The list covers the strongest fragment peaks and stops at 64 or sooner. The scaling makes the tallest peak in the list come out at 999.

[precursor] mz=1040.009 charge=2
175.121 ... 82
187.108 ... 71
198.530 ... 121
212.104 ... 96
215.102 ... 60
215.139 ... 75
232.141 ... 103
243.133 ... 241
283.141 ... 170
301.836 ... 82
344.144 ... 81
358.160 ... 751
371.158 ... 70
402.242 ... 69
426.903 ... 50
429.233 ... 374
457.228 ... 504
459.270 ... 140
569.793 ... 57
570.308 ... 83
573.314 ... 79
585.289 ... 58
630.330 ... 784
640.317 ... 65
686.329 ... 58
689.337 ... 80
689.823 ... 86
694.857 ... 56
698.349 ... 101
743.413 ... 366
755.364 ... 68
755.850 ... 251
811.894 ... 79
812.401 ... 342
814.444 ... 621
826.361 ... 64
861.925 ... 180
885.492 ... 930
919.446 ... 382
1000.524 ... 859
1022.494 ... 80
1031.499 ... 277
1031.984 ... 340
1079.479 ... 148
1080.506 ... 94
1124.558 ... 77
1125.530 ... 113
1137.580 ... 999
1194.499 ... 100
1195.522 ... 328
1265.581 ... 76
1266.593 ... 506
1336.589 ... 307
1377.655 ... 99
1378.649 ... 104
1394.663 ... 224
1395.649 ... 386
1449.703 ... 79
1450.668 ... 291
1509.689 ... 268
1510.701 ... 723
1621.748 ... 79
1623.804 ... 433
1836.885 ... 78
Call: IEDVIDQEHDAALGNGGLGR
Confidence: high, 99%
Alternatives: none found
Mods: none | Molecular formula: C86H139N27O33 | Monoisotopic mass: 2078.0029 Da | Matched intensity: 61% | Cleavages seen: 16 of 19 | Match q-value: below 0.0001 | Organism: Sordaria macrospora | Precursor neutral mass: 2078.003 Da
Identified fragments: y1 175.121, DV-CO internal 187.108, DV internal 215.102, a2 215.139, y2 232.141, b2 243.133, EDV internal 344.144, b3 358.160, y4 402.242, a4 429.233, b4 457.228, y5 459.270, b5 570.308, y6 573.314, y7 630.330, y14-NH3 2+ 689.337, y8 743.413, y15 2+ 755.364, y16 2+ 811.894, y9 814.444, y10 885.492, y11 1000.524, precursor-NH3 2+ 1031.499, b9 1079.479, y12 1137.580, b11 1265.581, b12 1336.589, y14-NH3 1377.655, y14-NH3 M+1 1378.649, y14 1394.663, b13 1449.703, y15 1509.689, y18 1836.885

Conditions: The origin of the sample is Sordaria macrospora. Experimental condition: strain: R19027 (wild type); genotype: wild type; genome: PRJNA391581; material: mycelium; time: 7 days; medium: BMM liquid medium; method: trypsin digestion, pH 8. Digestion enzyme: trypsin.